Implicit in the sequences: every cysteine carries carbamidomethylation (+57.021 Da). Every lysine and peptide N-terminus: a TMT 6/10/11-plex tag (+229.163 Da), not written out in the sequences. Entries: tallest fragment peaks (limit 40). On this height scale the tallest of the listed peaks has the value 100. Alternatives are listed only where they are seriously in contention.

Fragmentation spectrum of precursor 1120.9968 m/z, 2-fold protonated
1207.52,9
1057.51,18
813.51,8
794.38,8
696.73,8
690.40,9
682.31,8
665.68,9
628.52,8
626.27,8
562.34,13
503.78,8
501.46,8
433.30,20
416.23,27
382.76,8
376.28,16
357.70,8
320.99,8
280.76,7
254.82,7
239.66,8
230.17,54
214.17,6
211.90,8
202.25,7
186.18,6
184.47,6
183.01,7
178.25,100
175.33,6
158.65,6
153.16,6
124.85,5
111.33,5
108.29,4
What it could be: {"ADGESCSASM[+15.9949]M[+15.9949]YQEGK": "90%"}
Theoretical neutral mass: 2239.9801 Da
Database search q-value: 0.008
Organism: Homo sapiens
Neutral mass: 2239.979 Da
Residues the ladder does not order: A1-D2, G3-Y12
Explained peaks: 230.17 is cleaved tag, 376.28 is y1, 416.23 is b2, 433.30 is y2, 562.34 is y3, 690.40 is y4

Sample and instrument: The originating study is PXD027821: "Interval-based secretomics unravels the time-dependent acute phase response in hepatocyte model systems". Sample organism: Homo sapiens. Peptides were generated by digestion with trypsin. Which instrument? Q Exactive.